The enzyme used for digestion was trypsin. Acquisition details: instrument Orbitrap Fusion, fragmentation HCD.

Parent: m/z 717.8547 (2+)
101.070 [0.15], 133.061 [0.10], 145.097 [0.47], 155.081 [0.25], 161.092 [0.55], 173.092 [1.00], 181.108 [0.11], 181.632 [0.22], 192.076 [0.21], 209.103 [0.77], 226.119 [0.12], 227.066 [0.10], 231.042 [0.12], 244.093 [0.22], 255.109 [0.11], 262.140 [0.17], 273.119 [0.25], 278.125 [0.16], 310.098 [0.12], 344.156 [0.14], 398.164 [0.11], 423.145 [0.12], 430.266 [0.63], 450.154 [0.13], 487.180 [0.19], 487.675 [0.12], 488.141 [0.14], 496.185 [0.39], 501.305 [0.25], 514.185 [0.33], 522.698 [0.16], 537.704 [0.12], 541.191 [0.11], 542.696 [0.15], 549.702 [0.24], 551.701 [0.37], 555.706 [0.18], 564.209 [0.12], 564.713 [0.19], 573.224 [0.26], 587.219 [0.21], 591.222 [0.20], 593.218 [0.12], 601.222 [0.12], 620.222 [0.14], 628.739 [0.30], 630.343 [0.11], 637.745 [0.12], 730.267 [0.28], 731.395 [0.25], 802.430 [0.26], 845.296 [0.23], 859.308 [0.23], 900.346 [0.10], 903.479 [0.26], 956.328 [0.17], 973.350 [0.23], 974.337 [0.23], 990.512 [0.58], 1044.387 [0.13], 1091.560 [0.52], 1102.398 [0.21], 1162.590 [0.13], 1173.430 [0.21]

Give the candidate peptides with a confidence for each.
- ASNATSTATEAPSVK 99%

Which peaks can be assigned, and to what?
255.109: b3-H2O, 273.119: b3, 344.156: b4, 430.266: y4, 501.305: y5, 630.343: y6, 731.395: y7, 802.430: y8, 903.479: y9, 990.512: y10, 1091.560: y11, 1162.590: y12

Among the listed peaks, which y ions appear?
y4, y5, y6, y7, y8, y9, y10, y11 and y12.

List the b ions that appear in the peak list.
b3 and b4.

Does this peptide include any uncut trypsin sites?
Missed cleavages: none.

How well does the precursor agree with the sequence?
Theoretical m/z 717.8572; mass error -3.5 ppm.